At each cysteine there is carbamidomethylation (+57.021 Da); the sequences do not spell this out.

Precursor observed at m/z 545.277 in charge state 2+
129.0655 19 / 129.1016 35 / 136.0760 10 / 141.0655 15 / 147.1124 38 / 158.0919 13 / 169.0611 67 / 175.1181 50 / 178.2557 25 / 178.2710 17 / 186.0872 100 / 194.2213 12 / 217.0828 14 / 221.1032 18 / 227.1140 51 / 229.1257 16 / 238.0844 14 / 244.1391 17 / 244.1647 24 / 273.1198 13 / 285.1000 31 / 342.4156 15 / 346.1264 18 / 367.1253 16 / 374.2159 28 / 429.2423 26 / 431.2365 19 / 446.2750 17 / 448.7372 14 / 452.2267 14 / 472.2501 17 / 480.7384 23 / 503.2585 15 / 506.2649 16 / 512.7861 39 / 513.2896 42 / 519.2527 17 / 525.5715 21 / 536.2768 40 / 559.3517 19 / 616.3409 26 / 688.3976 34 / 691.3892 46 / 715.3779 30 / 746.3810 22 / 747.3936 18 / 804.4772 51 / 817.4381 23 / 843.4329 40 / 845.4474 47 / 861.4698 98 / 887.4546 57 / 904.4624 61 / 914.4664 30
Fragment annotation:
  147.1124 y1
  446.2750 y3
  559.3517 y4
  688.3976 y5
  817.4381 y6
  904.4624 y7
  186.0872 b2
  273.1198 b3
  129.1016 y1-H2O
  429.2423 y3-NH3
  887.4546 y7-NH3
  169.0611 b2-NH3
  158.0919 a2
  536.2768 parent-H2O++
  346.1264 int(SEE)
Proposed sequence: GQSEEIQK(+43.01)K (90%)
Monoisotopic mass: 1088.5462 Da; Intensity explained: 35%; Bond coverage: 6 of 8; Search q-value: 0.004; Source protein: Large ribosomal subunit protein eL24 (Rpl24, Q8BP67); Organism: Mus musculus; Order not fixed by the main ion series: G1-Q2, Q7-K8

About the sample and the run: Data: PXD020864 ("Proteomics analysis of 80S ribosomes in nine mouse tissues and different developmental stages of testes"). The sample analysed here came from Mus musculus. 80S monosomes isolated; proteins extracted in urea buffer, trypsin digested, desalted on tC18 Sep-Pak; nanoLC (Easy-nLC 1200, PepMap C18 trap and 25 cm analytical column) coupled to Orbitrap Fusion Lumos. Sample details: material: liver; time: adult; extract: 80S ribosome (monosome) proteins. The protease here was trypsin. Precursors were fragmented using HCD; instrument: Orbitrap Fusion Lumos.